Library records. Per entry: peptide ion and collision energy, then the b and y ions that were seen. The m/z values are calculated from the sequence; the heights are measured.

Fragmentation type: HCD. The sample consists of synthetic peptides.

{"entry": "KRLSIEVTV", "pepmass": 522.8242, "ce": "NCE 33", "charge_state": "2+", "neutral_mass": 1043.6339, "mz_array": [118.086, 219.134, 364.227, 413.761, 464.285, 598.404, 727.446, 826.515, 927.562], "intensity_array": [20, 86, 16, 13, 13, 6, 100, 70, 6], "ann": ["y1", "y2", "b6^2", "b7^2", "b8^2", "b5", "b6", "b7", "b8"]}

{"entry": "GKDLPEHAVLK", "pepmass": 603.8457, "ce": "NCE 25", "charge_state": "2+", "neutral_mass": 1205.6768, "mz_array": [147.113, 186.124, 260.197, 301.151, 359.265, 397.232, 414.235, 424.717, 430.302, 453.774, 474.251, 511.287, 530.793, 567.361, 575.335, 640.330, 696.404, 777.389, 793.457, 848.426, 906.541, 947.495, 1021.568, 1060.579], "intensity_array": [27, 27, 16, 27, 4, 4, 50, 2, 4, 2, 10, 15, 9, 6, 5, 3, 4, 3, 100, 4, 21, 14, 40, 15], "ann": ["y1", "b2", "y2", "b3", "y3", "y7^2", "b4", "b8^2", "y4", "y8^2", "b9^2", "b5", "b10^2", "y5", "y10^2", "b6", "y6", "b7", "y7", "b8", "y8", "b9", "y9", "b10"]}

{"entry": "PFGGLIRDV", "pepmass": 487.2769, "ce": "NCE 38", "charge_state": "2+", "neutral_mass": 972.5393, "mz_array": [118.086, 245.128, 302.150, 359.171, 389.214, 502.298, 615.382, 672.404, 729.425, 876.494], "intensity_array": [2, 9, 3, 3, 5, 6, 3, 11, 100, 90], "ann": ["y1", "b2", "b3", "b4", "y3", "y4", "y5", "y6", "y7", "y8"]}